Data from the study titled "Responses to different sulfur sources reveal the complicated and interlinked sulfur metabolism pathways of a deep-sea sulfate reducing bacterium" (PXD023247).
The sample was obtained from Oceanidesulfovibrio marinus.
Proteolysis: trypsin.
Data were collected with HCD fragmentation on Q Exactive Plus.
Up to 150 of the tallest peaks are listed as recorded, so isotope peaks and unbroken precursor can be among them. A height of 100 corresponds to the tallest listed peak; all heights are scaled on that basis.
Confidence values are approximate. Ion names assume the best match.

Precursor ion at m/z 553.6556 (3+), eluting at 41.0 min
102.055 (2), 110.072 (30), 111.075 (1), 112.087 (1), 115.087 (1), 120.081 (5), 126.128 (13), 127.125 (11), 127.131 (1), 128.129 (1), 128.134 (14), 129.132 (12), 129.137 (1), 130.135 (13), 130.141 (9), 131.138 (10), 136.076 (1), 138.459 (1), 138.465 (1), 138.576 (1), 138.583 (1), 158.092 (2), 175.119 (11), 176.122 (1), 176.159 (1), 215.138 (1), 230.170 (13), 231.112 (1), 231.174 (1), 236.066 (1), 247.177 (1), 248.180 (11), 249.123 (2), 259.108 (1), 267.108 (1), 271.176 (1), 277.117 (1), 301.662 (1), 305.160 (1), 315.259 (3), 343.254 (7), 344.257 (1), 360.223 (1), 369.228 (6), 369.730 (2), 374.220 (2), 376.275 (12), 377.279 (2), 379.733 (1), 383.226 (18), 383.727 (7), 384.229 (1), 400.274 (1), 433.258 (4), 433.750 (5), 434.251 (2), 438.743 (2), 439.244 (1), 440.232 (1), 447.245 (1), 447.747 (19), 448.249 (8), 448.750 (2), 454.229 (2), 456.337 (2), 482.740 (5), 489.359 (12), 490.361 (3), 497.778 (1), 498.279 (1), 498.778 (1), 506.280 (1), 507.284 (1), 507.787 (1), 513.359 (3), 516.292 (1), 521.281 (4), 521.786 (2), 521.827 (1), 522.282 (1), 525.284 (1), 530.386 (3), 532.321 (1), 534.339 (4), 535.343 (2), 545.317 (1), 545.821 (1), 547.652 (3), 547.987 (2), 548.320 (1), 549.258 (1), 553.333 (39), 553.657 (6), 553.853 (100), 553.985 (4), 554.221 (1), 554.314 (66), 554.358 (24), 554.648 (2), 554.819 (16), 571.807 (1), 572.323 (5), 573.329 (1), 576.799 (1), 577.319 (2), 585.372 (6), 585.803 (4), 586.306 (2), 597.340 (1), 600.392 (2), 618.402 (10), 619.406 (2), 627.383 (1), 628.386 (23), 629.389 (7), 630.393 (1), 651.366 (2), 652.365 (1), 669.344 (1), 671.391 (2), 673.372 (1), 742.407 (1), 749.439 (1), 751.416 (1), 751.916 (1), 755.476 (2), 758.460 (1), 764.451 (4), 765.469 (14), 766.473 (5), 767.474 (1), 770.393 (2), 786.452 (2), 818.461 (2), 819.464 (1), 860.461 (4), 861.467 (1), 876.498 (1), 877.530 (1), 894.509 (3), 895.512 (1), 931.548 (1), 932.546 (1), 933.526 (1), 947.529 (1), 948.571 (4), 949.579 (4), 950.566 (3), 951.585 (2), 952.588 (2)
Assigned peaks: 110.07 -> imm(H), 628.39 -> b(4), 447.75 -> b(6)^2, 383.23 -> b(5)^2, 128.13 -> reporter, 765.47 -> y(4), 126.13 -> reporter, 130.14 -> reporter, 230.17 -> whole tag, 129.13 -> reporter, 376.28 -> y(1), 489.36 -> y(2), 127.13 -> reporter, 618.40 -> y(3), 131.14 -> reporter, 130.14 -> reporter, 448.25 -> b(6)^2 iso1, 383.73 -> b(5)^2 iso1, 343.25 -> b(1), 629.39 -> b(4) iso1, 553.66 -> precursor^3, 120.08 -> imm(F), 766.47 -> y(4) iso1, 521.28 -> b(7)^2, 585.80 -> b(8)^2, 547.65 -> precursor-H2O^3, 894.51 -> y(5), 490.36 -> y(2) iso1, 513.36 -> b(3), 315.26 -> a(1), 619.41 -> y(3) iso1, 547.99 -> precursor-H2O^3 iso1, 521.79 -> b(7)^2 iso1, 249.12 -> int. EF-CO, 102.06 -> imm(E), 438.74 -> b(6)-H2O^2, 586.31 -> b(8)^2 iso1, 448.75 -> b(6)^2 iso2, 377.28 -> y(1) iso1, 600.39 -> y(3)-H2O, 374.22 -> b(5)-H2O^2, 384.23 -> b(5)^2 iso2, 277.12 -> int. EF, 895.51 -> y(5) iso1, 876.50 -> y(5)-H2O, 231.17 -> whole tag iso1, 507.28 -> y(6)-H2O^2, 516.29 -> y(6)^2, 767.47 -> y(4) iso2, 127.13 -> reporter, 111.08 -> imm(H) iso1, 630.39 -> b(4) iso2, 128.13 -> reporter, 259.11 -> int. EF-H2O, 267.11 -> int. HE, 548.32 -> precursor-H2O^3 iso2, 344.26 -> b(1) iso1, 400.27 -> b(2), 439.24 -> b(6)-H2O^2 iso1, 129.14 -> reporter, 507.79 -> y(6)-H2O^2 iso1, 576.80 -> b(8)-H2O^2, 522.28 -> b(7)^2 iso2
Peptide: [+229.1629]-LGLDHEFELK[+229.1629]
Estimated probability: 0.99
Mods: a TMT 6/10/11-plex tag on the N-terminus and a TMT 6/10/11-plex tag on K10
Elemental formula: C71[13C]8H125N15[15N]2O21
Theoretical neutral mass: 1657.9445 Da
Explained intensity: 46%
Bond coverage: 9 of 9
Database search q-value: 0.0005
Protein: Putative nickel insertion protein (larC, A0ABX6NDQ7)
Location: 38-47
Residues whose order the peaks leave open: none
Likely co-fragmented peptide: [+229.1629]-LNDVFLR (2+), giving 175.12 -> y(1), 534.34 -> y(4), 572.32 -> b(3), 671.39 -> b(4), 818.46 -> b(5), 931.55 -> b(6)